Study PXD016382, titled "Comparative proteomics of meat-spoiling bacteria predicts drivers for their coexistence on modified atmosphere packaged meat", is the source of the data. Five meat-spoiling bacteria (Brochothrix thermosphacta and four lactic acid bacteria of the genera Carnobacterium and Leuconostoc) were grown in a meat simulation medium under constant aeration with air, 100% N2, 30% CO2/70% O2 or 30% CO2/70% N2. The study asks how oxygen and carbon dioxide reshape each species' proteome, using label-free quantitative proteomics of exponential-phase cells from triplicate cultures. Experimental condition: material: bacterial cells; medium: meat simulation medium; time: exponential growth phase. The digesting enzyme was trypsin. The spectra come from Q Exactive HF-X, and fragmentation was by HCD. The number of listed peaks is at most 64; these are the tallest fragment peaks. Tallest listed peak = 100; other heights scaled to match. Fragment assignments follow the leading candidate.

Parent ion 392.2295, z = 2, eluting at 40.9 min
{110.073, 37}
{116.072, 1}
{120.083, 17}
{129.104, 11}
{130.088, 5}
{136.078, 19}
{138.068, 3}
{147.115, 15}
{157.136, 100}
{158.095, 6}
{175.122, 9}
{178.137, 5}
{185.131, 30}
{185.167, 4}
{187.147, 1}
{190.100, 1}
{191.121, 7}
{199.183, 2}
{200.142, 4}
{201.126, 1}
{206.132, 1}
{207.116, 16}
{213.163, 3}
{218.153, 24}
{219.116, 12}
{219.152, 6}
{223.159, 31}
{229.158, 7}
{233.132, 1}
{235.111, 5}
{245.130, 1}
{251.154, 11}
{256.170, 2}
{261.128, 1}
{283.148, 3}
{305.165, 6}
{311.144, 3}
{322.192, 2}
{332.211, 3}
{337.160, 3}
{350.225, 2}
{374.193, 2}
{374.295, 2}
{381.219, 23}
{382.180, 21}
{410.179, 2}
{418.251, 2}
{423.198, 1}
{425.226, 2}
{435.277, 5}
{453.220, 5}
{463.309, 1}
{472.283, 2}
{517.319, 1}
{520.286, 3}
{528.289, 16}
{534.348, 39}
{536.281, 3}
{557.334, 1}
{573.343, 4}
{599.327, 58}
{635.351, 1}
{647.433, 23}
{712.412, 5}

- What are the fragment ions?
  147.115 [y1 +K], 218.153 [y2 +A], 381.219 [y3 +Y], 528.289 [y4 +F], 599.327 [y5 +A], 712.412 [y6 +L], 185.131 [b2 +AL], 256.170 [b3 +A], 129.104 [y1-H2O], 130.088 [y1-NH3], 200.142 [y2-H2O], 201.126 [y2-NH3], 157.136 [a2], 191.121 [AF-CO internal], 207.116 [YA-CO internal], 219.116 [AF internal], 235.111 [YA internal], 283.148 [FY-CO internal], 311.144 [FY internal], 382.180 [AFY internal], 453.220 [AFYA internal], 120.083 [immonium F], 136.078 [immonium Y]

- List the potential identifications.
  ALAFYAK
Estimated probability: 0.99

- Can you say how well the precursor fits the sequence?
  theoretical_mz=392.2236; error=+15.0 ppm.